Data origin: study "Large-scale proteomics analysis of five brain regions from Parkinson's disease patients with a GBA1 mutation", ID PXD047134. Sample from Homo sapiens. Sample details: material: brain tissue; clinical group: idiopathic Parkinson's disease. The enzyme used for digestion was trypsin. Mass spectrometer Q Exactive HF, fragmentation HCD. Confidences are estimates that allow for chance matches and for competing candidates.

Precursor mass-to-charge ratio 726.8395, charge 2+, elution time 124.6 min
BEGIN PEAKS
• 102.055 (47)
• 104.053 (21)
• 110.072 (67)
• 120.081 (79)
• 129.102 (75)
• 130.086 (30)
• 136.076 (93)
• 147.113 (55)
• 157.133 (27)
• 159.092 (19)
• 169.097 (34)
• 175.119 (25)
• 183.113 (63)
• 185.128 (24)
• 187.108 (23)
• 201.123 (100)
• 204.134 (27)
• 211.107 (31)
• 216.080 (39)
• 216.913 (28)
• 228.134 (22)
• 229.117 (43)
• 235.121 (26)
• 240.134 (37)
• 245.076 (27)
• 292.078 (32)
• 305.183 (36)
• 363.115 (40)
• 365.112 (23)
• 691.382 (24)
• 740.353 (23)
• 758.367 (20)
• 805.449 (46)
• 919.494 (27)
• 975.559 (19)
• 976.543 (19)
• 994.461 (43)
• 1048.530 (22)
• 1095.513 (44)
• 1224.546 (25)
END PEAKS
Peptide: EVETGDMSWLTGK - 99%
PTMs: none
Molecular formula: C62H97N15O23S
Monoisotopic mass: 1451.6602 Da
Precursor error: +2.9 ppm
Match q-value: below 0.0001
Protein's organism: Homo sapiens
Observed mass: 1451.664 Da
Order not shown by the fragments: E1-V2, G5-M7, S8-L10
Assigned peaks: {"102.055": "a1", "104.053": "imm M", "129.102": "y1-H2O", "130.086": "y1-NH3", "147.113": "y1", "159.092": "imm W", "187.108": "y2-NH3", "201.123": "a2", "204.134": "y2", "211.107": "b2-H2O", "229.117": "b2", "305.183": "y3", "691.382": "y6", "994.461": "y9", "1095.513": "y10", "1224.546": "y11"}